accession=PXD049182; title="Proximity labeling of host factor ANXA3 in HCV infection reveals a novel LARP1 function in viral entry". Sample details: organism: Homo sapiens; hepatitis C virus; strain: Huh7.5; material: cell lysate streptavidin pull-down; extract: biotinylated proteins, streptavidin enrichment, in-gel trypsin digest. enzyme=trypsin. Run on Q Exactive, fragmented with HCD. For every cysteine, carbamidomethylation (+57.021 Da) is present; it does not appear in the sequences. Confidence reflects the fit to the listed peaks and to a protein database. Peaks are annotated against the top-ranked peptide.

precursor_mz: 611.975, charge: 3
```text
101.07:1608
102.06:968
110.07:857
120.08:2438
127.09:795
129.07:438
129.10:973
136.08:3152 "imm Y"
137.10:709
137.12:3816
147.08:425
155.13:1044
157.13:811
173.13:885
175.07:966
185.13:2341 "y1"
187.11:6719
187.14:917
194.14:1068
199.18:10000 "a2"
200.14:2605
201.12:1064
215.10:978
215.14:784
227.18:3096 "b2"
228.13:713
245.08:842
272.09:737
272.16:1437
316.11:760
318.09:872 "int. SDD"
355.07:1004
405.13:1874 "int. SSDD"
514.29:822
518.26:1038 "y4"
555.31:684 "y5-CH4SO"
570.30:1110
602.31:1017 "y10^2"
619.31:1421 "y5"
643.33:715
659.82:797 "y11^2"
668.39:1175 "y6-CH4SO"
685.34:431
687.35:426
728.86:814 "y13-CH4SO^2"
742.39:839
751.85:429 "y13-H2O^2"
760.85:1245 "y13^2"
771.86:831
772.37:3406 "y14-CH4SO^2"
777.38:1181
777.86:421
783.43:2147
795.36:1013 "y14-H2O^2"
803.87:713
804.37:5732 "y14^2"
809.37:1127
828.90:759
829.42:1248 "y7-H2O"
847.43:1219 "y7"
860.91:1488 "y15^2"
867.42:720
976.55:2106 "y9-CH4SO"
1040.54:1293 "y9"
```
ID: ILSSDDYGK[Label:13C(6)15N(2)]DLTSVM[Oxidation]R[Label:13C(6)15N(4)] (0.99)
Mods: a heavy SILAC label on K9, oxidation on M15 and a heavy SILAC label on R16
Calculated mass: 1832.8945 Da
Matched intensity: 49%
Bonds covered: 10 of 15
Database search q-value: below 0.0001
Observed mass: 1832.903 Da
Order taken from the database: S4-D5, G8-K9, D10-L11, S13-M15